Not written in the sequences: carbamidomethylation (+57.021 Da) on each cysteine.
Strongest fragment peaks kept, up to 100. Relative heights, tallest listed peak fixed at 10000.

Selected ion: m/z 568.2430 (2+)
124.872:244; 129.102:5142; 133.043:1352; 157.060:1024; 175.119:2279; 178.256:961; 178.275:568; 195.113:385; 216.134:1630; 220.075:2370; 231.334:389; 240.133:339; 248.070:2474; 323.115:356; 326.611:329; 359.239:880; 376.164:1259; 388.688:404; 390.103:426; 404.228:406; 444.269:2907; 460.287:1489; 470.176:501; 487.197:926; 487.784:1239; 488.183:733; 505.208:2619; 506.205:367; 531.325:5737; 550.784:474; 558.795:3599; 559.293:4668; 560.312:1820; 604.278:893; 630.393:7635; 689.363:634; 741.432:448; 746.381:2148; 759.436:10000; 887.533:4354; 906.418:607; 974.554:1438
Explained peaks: 175.119: y1 +R; 404.228: y3 +QT; 560.312: y5 +GV; 689.363: y6 +E; 746.381: y7 +G; 906.418: y8 +C; 390.103: b3 +DNC; 133.043: immonium C(cam)
Possible sequences:
#1 DNCGEGVQTR (confidence 90%)
Backbone bonds with an ion: 6 of 9; Protein's organism: Mus musculus; Neutral mass: 1134.471 Da; Residues the ladder does not order: D1-N2, G6-V7, Q8-T9
Likely co-fragmented peptide: CSKEVATAIR, 2+, precursor 567.80. Ions: 248.070: b2; 359.239: y3; 376.164: b3; 460.287: y4; 505.208: b4; 531.325: y5; 604.278: b5; 630.393: y6; 759.436: y7; 887.533: y8

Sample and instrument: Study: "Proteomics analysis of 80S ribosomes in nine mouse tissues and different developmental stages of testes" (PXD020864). The sample comes from Mus musculus. The sample: material: kidney; time: adult; extract: 80S ribosome (monosome) proteins. Proteins were subjected to digestion with trypsin. Instrument: Orbitrap Fusion Lumos; fragmentation: HCD.